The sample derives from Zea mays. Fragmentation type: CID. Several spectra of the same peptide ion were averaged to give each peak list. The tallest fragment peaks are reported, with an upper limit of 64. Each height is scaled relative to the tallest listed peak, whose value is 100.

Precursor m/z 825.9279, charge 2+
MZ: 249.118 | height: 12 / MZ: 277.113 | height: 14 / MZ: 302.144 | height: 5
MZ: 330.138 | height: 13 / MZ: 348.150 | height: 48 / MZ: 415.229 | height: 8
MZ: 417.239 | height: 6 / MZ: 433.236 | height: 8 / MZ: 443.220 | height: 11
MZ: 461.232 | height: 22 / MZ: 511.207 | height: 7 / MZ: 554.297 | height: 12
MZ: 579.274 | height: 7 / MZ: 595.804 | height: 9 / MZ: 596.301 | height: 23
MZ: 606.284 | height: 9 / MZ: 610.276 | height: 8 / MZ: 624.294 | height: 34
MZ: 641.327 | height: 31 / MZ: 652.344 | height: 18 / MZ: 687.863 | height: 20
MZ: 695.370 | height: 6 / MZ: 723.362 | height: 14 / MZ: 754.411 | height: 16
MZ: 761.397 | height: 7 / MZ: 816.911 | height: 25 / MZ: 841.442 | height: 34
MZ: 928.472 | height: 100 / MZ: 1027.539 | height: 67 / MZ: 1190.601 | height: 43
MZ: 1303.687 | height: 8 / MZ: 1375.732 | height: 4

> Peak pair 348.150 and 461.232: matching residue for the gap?
Gap of 113.082 observed, consistent with residue mass 113.084 for leucine or isoleucine (L/I).

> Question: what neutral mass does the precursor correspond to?
First m/z − 1.00728, then × 2: 1649.841 Da.

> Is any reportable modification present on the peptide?
None.

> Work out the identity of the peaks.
{"y3": 417.239, "y4": 554.297, "y5": 641.327, "y6": 754.411, "y7": 841.442, "y8": 928.472, "y9": 1027.539, "y10": 1190.601, "y10++": 595.804, "y11": 1303.687, "y11++": 652.344, "y12++": 687.863, "y13++": 761.397, "b2": 277.113, "b3": 348.150, "b4": 461.232, "b5": 624.294, "b6": 723.362, "b3-H2O": 330.138, "b4-H2O": 443.220, "b5-H2O": 606.284, "a2": 249.118, "a4": 433.236, "a5": 596.301, "a6": 695.370, "precursor-H2O++": 816.911}

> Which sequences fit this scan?
EFALYVSSISHELR, probability 0.99

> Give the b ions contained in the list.
b2, b3, b4, b5 and b6.

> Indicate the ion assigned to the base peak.
mz=928.472; ion=y8; description=the last 8 residues (SSISHELR), charge 1+